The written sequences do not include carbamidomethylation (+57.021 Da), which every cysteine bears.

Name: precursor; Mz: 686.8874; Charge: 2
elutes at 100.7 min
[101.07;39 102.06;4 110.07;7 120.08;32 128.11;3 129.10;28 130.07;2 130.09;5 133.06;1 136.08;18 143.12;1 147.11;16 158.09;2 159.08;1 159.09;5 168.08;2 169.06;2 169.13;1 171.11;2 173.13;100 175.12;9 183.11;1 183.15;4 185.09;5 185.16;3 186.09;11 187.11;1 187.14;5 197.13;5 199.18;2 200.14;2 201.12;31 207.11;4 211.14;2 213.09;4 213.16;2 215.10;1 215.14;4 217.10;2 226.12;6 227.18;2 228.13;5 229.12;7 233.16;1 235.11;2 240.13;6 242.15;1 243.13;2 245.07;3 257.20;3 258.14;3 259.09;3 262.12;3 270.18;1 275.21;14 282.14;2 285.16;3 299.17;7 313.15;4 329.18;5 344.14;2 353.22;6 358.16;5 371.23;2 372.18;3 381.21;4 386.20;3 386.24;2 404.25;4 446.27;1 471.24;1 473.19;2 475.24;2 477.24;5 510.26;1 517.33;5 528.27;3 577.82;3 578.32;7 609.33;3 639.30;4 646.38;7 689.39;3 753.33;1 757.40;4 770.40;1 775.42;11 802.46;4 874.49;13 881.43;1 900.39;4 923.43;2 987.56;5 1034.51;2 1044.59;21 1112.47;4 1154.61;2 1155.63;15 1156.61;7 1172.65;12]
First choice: TVQGLVEELEKK
Est. probability: 0.99
Not ruled out: -
PTMs: none
Elemental formula: C60H105N15O21
Error: -0.5 ppm
Share of listed intensity explained: 68%
Measured neutral mass: 1371.760 Da
Stretches of unproven order: T1-V2
Peak annotations:
  101.07 immonium Q
  102.06 immonium E
  129.10 y1-H2O
  130.09 y1-NH3
  143.12 internal GL-CO
  147.11 y1
  158.09 internal QG-CO
  171.11 internal GL
  173.13 a2
  183.11 b2-H2O
  185.16 internal LV-CO
  186.09 internal QG
  200.14 internal VQ-CO
  201.12 b2
  213.16 internal LV
  215.14 internal EL-CO
  228.13 internal VQ
  229.12 internal VE
  240.13 internal EK-H2O
  243.13 internal EL
  257.20 y2-H2O
  258.14 internal EK
  259.09 internal EE
  270.18 internal GLV
  275.21 y2
  285.16 internal VQG
  299.17 internal QGL
  329.18 b3
  353.22 internal LEK-H2O
  358.16 internal VEE
  371.23 internal LEK
  372.18 internal EEL
  386.20 b4
  386.24 y3-H2O
  404.25 y3
  517.33 y4
  577.82 y10-H2O 2+
  578.32 y10-NH3 2+
  646.38 y5
  757.40 y6-H2O
  775.42 y6
  874.49 y7
  1044.59 y9
  1155.63 y10-NH3
  1172.65 y10

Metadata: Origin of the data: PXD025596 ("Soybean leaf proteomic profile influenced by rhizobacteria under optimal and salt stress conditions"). The sample was obtained from Glycine max. Sample details: material: leaf; setting: growth chamber, vermiculite; time: 28 days after planting. Protease for the digest: trypsin. Instrument: Q Exactive HF.